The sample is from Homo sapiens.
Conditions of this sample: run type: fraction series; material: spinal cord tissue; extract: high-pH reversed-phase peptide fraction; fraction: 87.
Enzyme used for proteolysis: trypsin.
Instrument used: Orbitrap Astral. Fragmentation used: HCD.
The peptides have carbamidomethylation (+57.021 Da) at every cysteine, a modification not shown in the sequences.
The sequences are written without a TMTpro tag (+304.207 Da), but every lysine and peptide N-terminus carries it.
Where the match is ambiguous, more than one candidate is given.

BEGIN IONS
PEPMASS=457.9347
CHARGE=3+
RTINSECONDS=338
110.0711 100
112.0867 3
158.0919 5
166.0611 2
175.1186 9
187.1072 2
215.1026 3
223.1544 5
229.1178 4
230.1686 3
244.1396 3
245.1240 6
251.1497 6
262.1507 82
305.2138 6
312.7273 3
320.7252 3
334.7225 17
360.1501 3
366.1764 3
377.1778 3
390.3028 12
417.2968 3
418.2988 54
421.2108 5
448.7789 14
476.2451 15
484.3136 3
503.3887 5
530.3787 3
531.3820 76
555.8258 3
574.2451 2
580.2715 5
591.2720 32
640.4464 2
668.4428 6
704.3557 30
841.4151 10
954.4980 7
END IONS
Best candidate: ILHLDVDSR
Reliability: 99%
Modified residues: only the fixed ones; Molecular formula: C54[13C]7H103N15[15N]2O18; Theoretical neutral mass: 1370.7843 Da; Backbone bonds with an ion: 8 of 8; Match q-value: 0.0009; Source protein: Integrin alpha-7 (ITGA7, Q13683); Position in protein: 945-953; Taxon: Homo sapiens; Residues whose order the peaks leave open: none
Annotated peaks:
| m/z | ion |
|---|---|
| 175.1186 | y1 +R |
| 262.1507 | y2 +S |
| 377.1778 | y3 +D |
| 476.2451 | y4 +V |
| 591.2720 | y5 +D |
| 704.3557 | y6 +L |
| 841.4151 | y7 +H |
| 421.2108 | y7^2 |
| 954.4980 | y8 +L |
| 418.2988 | b1 +I |
| 531.3820 | b2 +L |
| 668.4428 | b3 +H |
| 334.7225 | b3^2 |
| 448.7789 | b5^2 +LD |
| 555.8258 | b7^2 +VD |
| 158.0919 | y1-17 |
| 244.1396 | y2-18 |
| 245.1240 | y2-17 |
| 360.1501 | y3-17 |
| 574.2451 | y5-17 |
| 390.3028 | a1 |
| 503.3887 | a2 |
| 640.4464 | a3 |
| 187.1072 | int DV-28 |
| 215.1026 | int DV |
| 223.1544 | int LH-28 |
| 229.1178 | int LD |
| 251.1497 | int LH |
| 366.1764 | int HLD |
| 110.0711 | Imm-H |
| 112.0867 | Imm-R-17 |
| 305.2138 | cleaved tag |